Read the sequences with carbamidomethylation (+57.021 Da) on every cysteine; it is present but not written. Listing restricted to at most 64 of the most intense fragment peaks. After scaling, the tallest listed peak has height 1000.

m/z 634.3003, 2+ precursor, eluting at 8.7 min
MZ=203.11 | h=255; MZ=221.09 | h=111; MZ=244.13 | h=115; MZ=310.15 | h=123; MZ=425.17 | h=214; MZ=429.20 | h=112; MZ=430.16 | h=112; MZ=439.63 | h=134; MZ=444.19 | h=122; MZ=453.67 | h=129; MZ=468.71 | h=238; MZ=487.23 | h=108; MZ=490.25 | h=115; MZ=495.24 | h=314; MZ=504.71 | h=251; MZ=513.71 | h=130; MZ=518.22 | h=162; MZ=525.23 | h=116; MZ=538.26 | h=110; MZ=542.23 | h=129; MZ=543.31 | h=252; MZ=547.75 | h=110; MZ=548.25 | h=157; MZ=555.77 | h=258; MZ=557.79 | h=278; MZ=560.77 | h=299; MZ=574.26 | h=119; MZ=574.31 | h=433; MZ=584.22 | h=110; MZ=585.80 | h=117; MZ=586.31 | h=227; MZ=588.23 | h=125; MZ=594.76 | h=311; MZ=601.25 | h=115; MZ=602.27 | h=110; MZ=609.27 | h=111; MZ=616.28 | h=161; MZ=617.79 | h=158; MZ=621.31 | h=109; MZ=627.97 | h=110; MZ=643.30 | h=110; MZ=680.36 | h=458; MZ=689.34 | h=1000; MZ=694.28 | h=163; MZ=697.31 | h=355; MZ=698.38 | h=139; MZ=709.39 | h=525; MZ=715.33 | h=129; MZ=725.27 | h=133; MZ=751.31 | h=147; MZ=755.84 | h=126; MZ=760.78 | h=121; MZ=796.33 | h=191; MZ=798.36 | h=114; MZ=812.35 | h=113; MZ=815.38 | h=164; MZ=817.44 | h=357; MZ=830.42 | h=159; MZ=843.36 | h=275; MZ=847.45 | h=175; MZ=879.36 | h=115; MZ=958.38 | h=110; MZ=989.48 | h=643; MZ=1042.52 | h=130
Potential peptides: {"FMGDKDGQLEK": "very strong"}
PTMs: none; Elemental formula: C54H86N14O19S; Theoretical neutral mass: 1266.5914 Da; Mass error: -4.2 ppm; Share of listed intensity explained: 27%; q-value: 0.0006; Specificity: one end was not made by the enzyme; Stretches of unproven order: G3-D4, L9-K11
Peak identities:
  495.24 y9^2
  560.77 y10^2
  574.31 y5
  689.34 y6
  694.28 b6
  751.31 b7
  817.44 y7
  879.36 b8
  989.48 y9

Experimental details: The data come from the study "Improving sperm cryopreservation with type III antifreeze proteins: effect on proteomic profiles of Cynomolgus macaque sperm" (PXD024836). Protease: trypsin. Spectrometer: timsTOF Pro.